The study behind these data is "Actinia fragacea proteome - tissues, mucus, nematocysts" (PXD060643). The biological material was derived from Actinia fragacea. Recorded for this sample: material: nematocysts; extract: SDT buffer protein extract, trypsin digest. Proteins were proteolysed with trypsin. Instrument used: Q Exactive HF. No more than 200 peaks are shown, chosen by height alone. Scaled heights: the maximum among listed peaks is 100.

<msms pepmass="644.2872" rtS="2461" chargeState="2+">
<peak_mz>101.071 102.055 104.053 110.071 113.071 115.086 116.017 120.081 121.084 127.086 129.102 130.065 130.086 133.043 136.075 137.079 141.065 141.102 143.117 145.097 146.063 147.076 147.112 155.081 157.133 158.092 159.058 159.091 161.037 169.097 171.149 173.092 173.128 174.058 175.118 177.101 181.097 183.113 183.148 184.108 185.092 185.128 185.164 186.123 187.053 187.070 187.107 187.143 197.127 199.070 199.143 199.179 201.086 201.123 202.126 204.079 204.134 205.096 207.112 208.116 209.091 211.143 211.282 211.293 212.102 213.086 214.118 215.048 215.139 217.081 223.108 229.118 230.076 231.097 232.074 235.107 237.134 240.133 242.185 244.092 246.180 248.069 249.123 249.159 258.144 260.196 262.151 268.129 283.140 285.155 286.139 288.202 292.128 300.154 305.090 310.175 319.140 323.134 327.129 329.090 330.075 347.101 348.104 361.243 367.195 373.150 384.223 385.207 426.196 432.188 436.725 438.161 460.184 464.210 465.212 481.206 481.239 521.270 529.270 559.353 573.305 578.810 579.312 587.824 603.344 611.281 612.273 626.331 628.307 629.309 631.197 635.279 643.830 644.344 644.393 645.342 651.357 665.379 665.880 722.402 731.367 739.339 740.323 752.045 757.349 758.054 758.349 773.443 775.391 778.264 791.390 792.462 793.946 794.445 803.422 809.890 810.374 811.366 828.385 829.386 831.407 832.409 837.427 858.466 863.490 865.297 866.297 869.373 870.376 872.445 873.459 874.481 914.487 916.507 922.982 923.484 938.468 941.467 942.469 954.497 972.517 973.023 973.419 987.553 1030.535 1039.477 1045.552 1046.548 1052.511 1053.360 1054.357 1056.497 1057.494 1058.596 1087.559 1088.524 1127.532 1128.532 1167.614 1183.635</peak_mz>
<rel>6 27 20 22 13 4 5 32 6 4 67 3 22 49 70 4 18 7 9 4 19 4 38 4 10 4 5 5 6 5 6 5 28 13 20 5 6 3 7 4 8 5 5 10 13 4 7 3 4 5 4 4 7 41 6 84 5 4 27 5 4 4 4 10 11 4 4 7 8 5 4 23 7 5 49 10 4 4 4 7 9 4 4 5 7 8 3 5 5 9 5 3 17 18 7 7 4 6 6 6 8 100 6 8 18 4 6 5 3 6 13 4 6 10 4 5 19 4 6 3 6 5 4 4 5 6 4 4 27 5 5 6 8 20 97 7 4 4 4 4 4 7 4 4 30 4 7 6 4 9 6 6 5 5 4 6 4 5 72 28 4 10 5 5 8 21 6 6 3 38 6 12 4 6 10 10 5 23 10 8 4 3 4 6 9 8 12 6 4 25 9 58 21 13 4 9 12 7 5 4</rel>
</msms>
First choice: C(cam)ADLAEFNGYK - 99%
PTMs: carbamidomethylation on C1; Precursor mass error: -0.2 ppm; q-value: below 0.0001; Protein: Uncharacterized protein LOC116308716 (LOC116308716, A0A6P8JFB5); Observed mass: 1286.560 Da; Stretches of unproven order: none
Fragment annotation: 102.06 [immonium E]; 120.08 [immonium F]; 121.08 [immonium F 13C]; 129.10 [y1-H2O]; 130.09 [y1-NH3]; 133.04 [a1]; 136.08 [immonium Y]; 137.08 [immonium Y 13C]; 147.11 [y1]; 157.13 [internal LA-CO]; 173.09 [internal AE-CO]; 185.13 [internal LA]; 187.07 [internal AD]; 201.09 [internal AE]; 201.12 [internal DL-CO]; 202.13 [internal DL-CO 13C]; 204.08 [a2]; 229.12 [internal DL]; 232.07 [b2]; 300.15 [internal ADL]; 310.18 [y2]; 319.14 [internal FNG]; 329.09 [b3-H2O]; 347.10 [b3]; 348.10 [b3 13C]; 367.20 [y3]; 432.19 [a4]; 460.18 [b4]; 464.21 [y4-NH3]; 465.21 [y4-NH3 13C]; 481.24 [y4]; 611.28 [y5-NH3]; 628.31 [y5]; 629.31 [y5 13C]; 635.28 [parent-H2O++]; 739.34 [y6-H2O]; 740.32 [y6-NH3]; 757.35 [y6]; 758.35 [y6 13C]; 810.37 [y7-H2O]; 811.37 [y7-NH3]; 828.39 [y7]; 829.39 [y7 13C]; 941.47 [y8]; 942.47 [y8 13C]; 1039.48 [y9-NH3]; 1056.50 [y9]; 1057.49 [y9 13C]; 1127.53 [y10]; 1128.53 [y10 13C]